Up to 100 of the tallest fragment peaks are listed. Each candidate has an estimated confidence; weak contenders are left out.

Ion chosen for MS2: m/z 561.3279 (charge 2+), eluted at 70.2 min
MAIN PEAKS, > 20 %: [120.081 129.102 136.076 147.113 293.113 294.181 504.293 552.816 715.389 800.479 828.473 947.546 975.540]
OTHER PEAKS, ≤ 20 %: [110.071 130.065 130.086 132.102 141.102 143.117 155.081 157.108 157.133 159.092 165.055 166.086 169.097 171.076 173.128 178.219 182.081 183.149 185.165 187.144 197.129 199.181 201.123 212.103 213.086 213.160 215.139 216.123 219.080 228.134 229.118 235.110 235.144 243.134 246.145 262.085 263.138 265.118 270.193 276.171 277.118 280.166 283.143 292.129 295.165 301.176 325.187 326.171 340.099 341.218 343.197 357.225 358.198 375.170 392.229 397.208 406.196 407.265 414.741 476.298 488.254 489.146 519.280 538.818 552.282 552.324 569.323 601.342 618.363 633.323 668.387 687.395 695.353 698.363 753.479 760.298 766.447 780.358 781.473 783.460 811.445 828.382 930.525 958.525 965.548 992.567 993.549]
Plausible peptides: {"RLSFPNLFK": "99%"}
Modifications: none | Chemical formula: C54H84N14O12 | Bond coverage: 8 of 8 | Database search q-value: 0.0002 | Species: Homo sapiens | Measured neutral mass: 1120.641 Da | Residues whose order the peaks leave open: none
Peak annotations: 147.113 [y1 +K]; 294.181 [y2 +F]; 407.265 [y3 +L]; 618.363 [y5 +PN]; 965.548 [y8 +LSF]; 270.193 [b2 +RL]; 357.225 [b3 +S]; 504.293 [b4 +F]; 601.342 [b5 +P]; 301.176 [b5^2]; 715.389 [b6 +N]; 358.198 [b6^2]; 828.473 [b7 +L]; 414.741 [b7^2]; 975.540 [b8 +F]; 129.102 [y1-18]; 130.086 [y1-17]; 276.171 [y2-18]; 698.363 [b6-17]; 811.445 [b7-17]; 476.298 [a4]; 687.395 [a6]; 800.479 [a7]; 947.546 [a8]; 552.324 [precursor-18^2]; 552.816 [precursor-17^2]; 173.128 [internal LS-28]; 201.123 [internal LS]; 212.103 [internal PN]; 228.134 [internal NL]; 235.110 [internal SF]; 325.187 [internal PNL]; 120.081 [imm F]
Another precursor seems to contribute: YEILNM[Oxidation]PNL (2+, m/z 561.78): 132.102 [y1]; 246.145 [y2]; 293.113 [b2]; 343.197 [y3]; 406.196 [b3]; 519.280 [b4]; 633.323 [b5]; 780.358 [b6]

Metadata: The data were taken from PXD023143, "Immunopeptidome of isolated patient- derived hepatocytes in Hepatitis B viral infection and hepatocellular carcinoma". The specimen is from Homo sapiens. Sample details: extract: HLA-I bound peptides (immunoprecipitation). Measurement was carried out with no protease digestion. Measured on Orbitrap Fusion Lumos (HCD).